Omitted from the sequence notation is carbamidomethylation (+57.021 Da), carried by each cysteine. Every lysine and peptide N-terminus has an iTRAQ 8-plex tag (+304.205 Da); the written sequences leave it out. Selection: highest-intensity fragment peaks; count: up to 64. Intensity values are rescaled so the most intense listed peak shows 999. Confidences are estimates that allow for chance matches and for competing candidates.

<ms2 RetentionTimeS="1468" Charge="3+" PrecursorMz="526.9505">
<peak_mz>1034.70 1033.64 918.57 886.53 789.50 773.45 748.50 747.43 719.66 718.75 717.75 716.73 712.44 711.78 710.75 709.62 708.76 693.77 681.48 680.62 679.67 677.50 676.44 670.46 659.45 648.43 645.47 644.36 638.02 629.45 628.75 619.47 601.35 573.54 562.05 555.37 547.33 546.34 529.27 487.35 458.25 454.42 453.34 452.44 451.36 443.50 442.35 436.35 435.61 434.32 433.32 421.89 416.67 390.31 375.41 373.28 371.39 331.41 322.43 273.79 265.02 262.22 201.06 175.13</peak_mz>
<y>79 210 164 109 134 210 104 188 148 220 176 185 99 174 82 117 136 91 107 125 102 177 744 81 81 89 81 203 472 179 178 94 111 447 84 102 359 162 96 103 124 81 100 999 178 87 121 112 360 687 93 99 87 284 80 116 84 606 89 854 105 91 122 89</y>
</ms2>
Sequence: ELELEDRQSR
Confidence in the match: 99%
Elemental formula: C58[13C]7H111N20[15N]O24; Share of listed intensity explained: 55%; Backbone bonds with an ion: 9 of 9; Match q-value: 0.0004
Peaks accounted for: 175.13: y1+, 262.22: y2+, 273.79: y4++, 331.41: y5++, 373.28: y3-NH3+, 390.31: y3+, 434.32: b1+, 452.44: y7++, 546.34: y4+, 547.33: b2+, 573.54: y9++, 644.36: y5-NH3+, 645.47: y5-NH3+ isotope, 648.43: a3+, 676.44: b3+, 677.50: b3+ isotope, 773.45: y6-NH3+, 789.50: b4+, 886.53: y7-NH3+, 918.57: b5+, 1033.64: b6+, 1034.70: b6+ isotope

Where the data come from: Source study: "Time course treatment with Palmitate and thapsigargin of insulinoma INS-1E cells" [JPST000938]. The sample analysed here came from Rattus rattus. Rat INS-1E insulinoma cells were treated with palmitate or thapsigargin over a time course (0, 4, 16, 24 h) in biological duplicate, each set labelled with iTRAQ 8-plex. The study maps the beta-cell proteome response to lipotoxicity and ER stress. Digested with trypsin. Acquired on LTQ Orbitrap Velos with CID. Fragment tolerance: 0.5 m/z.